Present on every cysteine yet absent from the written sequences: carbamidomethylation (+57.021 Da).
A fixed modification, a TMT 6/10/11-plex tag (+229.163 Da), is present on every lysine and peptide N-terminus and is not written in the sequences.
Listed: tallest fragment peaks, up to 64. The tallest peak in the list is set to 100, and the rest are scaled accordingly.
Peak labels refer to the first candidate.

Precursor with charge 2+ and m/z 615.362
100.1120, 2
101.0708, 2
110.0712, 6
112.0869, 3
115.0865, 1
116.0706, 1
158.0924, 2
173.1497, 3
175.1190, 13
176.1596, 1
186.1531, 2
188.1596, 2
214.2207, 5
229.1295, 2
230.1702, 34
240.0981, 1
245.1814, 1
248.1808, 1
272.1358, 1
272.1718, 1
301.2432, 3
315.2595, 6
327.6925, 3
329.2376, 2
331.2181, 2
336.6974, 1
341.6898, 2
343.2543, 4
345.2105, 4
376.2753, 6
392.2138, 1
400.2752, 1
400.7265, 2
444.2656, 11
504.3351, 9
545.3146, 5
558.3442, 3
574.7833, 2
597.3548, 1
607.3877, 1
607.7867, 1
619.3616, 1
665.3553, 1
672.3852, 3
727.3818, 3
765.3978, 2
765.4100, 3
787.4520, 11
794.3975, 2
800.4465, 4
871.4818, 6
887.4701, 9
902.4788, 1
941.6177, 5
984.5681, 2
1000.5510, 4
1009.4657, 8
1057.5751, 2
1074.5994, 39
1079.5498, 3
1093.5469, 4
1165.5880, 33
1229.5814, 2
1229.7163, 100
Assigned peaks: 175.1190 = y(1), 887.4701 = y(9), 343.2543 = b(1), 400.2752 = b(2), 558.3442 = b(4), 672.3852 = b(5), 800.4465 = b(6), 871.4818 = b(7), 984.5681 = b(8), 158.0924 = y(1)-NH3, 229.1295 = y(2)-NH3, 315.2595 = a(1), 1229.7163 = parent, 101.0708 = Imm-Q, 112.0869 = Imm-R-NH3, 230.1702 = tag ion
Assignment: LGASNQALAR
Certainty: strong
Modifications: only the fixed ones
Chemical formula: C49[13C]4H93N16[15N]O16
Calculated monoisotopic mass: 1228.7091 Da
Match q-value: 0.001
Source protein: Eosinophil peroxidase (EPX, P11678)
Taxon: Homo sapiens
Specificity: one end was not made by the enzyme

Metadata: Sample species: Homo sapiens. Sample conditions: material: esophageal biopsy; multiplexed: Barrett's esophagus, paired adjacent normal and non-Barrett's control biopsies. Protease: trypsin. Run on Q Exactive HF-X. Multiply charged fragments may be listed at their singly charged m/z, since the data were charge-deconvoluted.